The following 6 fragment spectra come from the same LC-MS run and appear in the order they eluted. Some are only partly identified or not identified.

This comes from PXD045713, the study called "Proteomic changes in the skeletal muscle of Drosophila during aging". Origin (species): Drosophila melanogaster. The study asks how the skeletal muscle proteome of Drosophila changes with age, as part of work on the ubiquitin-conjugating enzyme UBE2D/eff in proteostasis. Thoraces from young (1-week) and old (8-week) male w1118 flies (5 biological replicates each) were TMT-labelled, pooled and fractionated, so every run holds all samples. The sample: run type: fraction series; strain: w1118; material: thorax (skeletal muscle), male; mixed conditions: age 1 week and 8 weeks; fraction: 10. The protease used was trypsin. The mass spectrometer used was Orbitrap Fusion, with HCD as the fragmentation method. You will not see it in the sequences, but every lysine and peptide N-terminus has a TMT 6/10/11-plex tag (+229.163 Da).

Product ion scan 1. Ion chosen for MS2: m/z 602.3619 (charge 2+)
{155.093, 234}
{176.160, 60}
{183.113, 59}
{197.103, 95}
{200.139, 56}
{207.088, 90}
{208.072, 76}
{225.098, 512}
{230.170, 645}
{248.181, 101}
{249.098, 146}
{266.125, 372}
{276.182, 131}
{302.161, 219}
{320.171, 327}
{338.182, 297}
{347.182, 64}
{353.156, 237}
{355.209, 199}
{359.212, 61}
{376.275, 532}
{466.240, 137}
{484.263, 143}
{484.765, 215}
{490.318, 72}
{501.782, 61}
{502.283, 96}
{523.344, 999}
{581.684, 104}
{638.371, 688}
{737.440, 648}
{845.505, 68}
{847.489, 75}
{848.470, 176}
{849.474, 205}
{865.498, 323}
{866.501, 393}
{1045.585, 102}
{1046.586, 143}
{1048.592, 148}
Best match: EGANINK, 0.30; or something unlisted, 0.70
Ion assignments:
m/z 230.170: cleaved tag
m/z 359.212: b1
m/z 376.275: y1
m/z 490.318: y2
m/z 845.505: y6

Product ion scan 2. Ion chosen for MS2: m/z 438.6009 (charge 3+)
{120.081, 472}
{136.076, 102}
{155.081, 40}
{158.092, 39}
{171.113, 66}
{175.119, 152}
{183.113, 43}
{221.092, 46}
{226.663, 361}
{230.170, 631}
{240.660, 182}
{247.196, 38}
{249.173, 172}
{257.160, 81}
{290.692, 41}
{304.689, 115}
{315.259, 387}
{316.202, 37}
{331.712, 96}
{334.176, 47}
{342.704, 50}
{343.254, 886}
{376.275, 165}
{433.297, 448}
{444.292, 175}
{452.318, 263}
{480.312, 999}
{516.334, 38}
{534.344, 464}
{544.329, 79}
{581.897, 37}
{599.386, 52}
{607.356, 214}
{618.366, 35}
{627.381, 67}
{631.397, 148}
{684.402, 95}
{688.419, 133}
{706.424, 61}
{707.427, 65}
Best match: LHQVYGLVR, 0.90
Ion assignments:
m/z 136.076: immonium Y
m/z 158.092: y1-NH3
m/z 171.113: GL internal
m/z 175.119: y1
m/z 221.092: YG internal
m/z 230.170: cleaved tag
m/z 240.660: b2++
m/z 257.160: y2-NH3
m/z 304.689: b3++
m/z 315.259: a1
m/z 334.176: YGL internal
m/z 343.254: b1
m/z 444.292: y4
m/z 452.318: a2
m/z 480.312: b2
m/z 607.356: y5
m/z 706.424: y6
Likely also present: IHFGPTGK [z=3] - y1 376.275, y2 433.297, y3 534.344, b3 627.381, y4 631.397, b4 684.402, y5 688.419

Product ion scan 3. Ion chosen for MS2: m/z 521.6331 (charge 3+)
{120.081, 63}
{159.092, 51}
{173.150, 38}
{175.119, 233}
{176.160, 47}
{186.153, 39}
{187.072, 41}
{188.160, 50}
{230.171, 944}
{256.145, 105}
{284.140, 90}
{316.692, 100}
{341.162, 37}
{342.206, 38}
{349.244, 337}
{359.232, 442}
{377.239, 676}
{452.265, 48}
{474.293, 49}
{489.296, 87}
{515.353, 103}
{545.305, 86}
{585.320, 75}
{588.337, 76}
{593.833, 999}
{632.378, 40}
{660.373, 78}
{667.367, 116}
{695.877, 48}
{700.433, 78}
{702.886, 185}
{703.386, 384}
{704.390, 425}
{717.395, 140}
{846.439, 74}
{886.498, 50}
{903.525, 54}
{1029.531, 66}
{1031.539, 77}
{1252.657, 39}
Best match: SATIDEANKR, 0.60; or something unlisted, 0.40
Ion assignments:
m/z 175.119: y1
m/z 230.171: cleaved tag
m/z 359.232: y4++
m/z 489.296: b3
m/z 515.353: y2-NH3
m/z 588.337: y8++
m/z 700.433: y4-NH3
m/z 717.395: b5
m/z 846.439: b6
m/z 1031.539: b8

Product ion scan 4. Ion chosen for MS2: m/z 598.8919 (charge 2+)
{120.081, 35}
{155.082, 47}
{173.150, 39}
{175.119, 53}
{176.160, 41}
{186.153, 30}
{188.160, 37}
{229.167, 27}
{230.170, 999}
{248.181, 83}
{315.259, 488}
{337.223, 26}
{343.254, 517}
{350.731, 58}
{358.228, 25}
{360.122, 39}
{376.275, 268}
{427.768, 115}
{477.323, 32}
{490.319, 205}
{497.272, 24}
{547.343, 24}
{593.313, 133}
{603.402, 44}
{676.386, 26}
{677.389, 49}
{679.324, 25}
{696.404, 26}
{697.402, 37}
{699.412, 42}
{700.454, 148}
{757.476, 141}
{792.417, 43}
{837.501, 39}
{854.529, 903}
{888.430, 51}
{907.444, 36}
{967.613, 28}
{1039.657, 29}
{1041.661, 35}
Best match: IPGPLNK, 0.95
Ion assignments:
m/z 155.082: PG internal
m/z 230.170: cleaved tag
m/z 315.259: a1
m/z 343.254: b1
m/z 350.731: y4++
m/z 376.275: y1
m/z 427.768: y6++
m/z 490.319: y2
m/z 603.402: y3
m/z 700.454: y4
m/z 757.476: y5
m/z 837.501: y6-NH3
m/z 854.529: y6

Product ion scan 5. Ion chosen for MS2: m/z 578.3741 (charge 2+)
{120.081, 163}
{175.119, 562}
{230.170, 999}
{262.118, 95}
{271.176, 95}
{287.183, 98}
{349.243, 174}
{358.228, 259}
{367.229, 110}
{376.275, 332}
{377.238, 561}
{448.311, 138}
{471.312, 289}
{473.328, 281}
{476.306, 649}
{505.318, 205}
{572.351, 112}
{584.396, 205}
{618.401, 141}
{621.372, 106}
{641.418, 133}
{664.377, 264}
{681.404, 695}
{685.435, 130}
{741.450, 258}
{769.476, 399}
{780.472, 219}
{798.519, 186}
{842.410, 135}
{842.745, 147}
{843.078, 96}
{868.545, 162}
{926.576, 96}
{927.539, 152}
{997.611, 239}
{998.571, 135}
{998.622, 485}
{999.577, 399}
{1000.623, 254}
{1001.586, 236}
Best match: QLIGQVLR, 0.95
Ion assignments:
m/z 175.119: y1
m/z 230.170: cleaved tag
m/z 271.176: y2-NH3
m/z 358.228: b1
m/z 471.312: b2
m/z 572.351: y5
m/z 584.396: b3
m/z 641.418: b4
m/z 685.435: y6
m/z 769.476: b5
m/z 798.519: y7
m/z 868.545: b6

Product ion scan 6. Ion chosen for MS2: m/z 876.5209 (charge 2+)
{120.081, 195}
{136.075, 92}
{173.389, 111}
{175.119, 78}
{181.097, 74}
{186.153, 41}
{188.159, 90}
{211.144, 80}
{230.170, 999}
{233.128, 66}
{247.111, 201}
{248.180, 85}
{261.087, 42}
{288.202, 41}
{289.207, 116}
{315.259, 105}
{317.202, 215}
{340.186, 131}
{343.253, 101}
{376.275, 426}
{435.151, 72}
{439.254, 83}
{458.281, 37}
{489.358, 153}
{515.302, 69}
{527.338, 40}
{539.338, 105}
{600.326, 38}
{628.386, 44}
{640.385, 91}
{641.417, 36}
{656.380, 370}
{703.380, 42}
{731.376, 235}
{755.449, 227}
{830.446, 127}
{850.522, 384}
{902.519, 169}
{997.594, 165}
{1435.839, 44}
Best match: SPLEVFPLTYK, 0.99
Ion assignments:
m/z 120.081: immonium F
m/z 136.075: immonium Y
m/z 211.144: PL internal
m/z 230.170: cleaved tag
m/z 289.207: a1
m/z 317.202: b1
m/z 340.186: PLE internal
m/z 376.275: y1
m/z 439.254: PLEV internal
m/z 527.338: b3
m/z 539.338: y2
m/z 628.386: a4
m/z 640.385: y3
m/z 656.380: b4
m/z 755.449: b5
m/z 850.522: y5
m/z 902.519: b6
m/z 997.594: y6
m/z 1435.839: y10